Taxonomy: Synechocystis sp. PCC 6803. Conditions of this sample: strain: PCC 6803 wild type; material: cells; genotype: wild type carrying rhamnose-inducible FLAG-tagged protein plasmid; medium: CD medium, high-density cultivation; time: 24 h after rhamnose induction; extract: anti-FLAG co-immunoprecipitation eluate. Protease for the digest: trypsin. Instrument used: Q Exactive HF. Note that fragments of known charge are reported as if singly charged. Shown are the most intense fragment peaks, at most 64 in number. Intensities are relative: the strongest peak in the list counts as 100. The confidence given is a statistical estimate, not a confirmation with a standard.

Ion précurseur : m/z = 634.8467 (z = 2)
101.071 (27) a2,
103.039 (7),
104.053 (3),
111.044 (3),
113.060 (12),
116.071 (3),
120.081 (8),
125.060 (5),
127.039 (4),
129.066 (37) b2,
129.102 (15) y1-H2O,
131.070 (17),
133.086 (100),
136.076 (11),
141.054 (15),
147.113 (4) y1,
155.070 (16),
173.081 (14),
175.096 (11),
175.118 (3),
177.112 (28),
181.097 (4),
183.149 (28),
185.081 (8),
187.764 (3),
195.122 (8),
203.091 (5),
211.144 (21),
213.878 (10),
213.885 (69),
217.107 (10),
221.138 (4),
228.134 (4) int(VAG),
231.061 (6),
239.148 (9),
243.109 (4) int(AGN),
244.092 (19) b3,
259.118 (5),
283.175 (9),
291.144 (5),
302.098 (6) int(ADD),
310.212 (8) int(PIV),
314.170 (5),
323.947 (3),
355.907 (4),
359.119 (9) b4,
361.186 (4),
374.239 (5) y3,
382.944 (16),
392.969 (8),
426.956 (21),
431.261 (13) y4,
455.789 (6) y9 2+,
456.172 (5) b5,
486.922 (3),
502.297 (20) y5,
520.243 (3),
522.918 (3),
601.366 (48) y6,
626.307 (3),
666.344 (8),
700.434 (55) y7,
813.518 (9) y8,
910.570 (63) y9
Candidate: GADDPIVVAGNIK - 99%
Molecular formula: C55H93N15O19
Monoisotopic mass: 1267.6772 Da
Bonds covered: 10 of 12
From protein: Uncharacterized protein sll1783 (sll1783, P73602)
Residues: 45-57
Order not fixed by the main ion series: G1-A2, N11-I12